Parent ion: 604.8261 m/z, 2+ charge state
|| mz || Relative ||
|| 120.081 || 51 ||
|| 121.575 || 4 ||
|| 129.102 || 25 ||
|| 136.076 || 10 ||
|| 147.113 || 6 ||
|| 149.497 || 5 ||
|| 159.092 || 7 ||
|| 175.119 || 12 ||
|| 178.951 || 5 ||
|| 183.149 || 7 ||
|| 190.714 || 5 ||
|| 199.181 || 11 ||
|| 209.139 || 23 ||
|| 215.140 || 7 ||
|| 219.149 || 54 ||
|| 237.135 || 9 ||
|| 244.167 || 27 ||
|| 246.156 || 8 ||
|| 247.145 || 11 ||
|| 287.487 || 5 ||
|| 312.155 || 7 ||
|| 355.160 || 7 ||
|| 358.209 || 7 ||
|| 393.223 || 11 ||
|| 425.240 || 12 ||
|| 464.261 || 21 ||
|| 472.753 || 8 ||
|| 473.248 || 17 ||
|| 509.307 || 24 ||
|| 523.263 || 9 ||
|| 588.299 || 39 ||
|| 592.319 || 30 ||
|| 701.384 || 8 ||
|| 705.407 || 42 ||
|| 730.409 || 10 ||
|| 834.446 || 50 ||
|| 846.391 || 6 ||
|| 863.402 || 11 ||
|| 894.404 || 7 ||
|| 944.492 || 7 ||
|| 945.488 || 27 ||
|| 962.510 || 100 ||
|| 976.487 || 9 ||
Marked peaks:
y8 962.510
a2 219.149
immonium F 120.081
y7 834.446
y6 705.407
y5 592.319
b8-H2O 945.488
y4 464.261
y1 175.119
b2 247.145
y3 393.223
y8-H2O++ 472.753
y2 246.156
y8-H2O 944.492
Call: FVQELQAFAR
Confidence: firm
Modified residues: none | Formula: C56H85N15O15 | Bond coverage: 8 of 9

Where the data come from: The study covers Spodoptera frugiperda and Trichoplusia ni. Conditions of this sample: strain: High Five; material: cells; extract: tryptic peptides, high pH reversed-phase prefractionated; method: MaxQuant Andromeda peak list, HCD FTMS. Enzyme: trypsin. The peak lists were processed by MaxQuant, which moves fragments of known charge to their 1+ m/z.